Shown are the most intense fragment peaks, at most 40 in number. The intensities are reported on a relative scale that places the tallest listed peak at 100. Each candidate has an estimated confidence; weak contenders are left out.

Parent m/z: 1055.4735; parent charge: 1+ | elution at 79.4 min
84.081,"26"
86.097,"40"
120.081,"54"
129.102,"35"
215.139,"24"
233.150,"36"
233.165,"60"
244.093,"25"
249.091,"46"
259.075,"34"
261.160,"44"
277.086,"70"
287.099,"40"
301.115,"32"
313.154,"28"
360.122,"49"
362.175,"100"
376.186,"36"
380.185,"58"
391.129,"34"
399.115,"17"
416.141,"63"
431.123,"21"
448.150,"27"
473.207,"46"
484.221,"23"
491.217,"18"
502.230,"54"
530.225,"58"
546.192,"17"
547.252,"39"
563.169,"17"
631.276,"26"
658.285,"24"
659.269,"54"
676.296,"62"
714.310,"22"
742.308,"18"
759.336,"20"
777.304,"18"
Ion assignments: 362.175 y3-H2O, 416.141 int(DGNE), 676.296 b6, 233.165 a2, 530.225 b5-NH3, 380.185 y3, 659.269 b6-NH3, 120.081 imm. F, 261.160 b2, 287.099 int(DGN), 86.097 imm. L/I, 547.252 b5, 233.150 y2, 376.186 b3, 391.129 int(NEM[Oxidation]), 301.115 int(GNE), 448.150 int(GNEM[Oxidation]), 658.285 b6-H2O, 215.139 y2-H2O, 759.336 b7-CH4SO, 777.304 y7-H2O, 491.217 y4-H2O
Interpretation: FLDGNEM[Oxidation]TL, 0.99
Modified residues: oxidation on M7 | Mass error: +2.0 ppm | Share of listed intensity explained: 62% | Protein match: Chloride intracellular channel protein 4 (CLIC4, Q9Y696) | Order taken from the database: F1-L2, G4-N5, T8-L9

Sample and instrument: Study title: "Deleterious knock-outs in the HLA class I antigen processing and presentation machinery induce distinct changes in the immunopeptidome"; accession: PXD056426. Taxonomy: Homo sapiens. Recorded for this sample: strain: HAP1; material: cultured cells; extract: HLA class I immunopeptides (W6/32 immunoprecipitation). Which protease was used? None; the peptides were measured undigested. For these measurements the instrument was Q Exactive HF and fragmentation was done by HCD.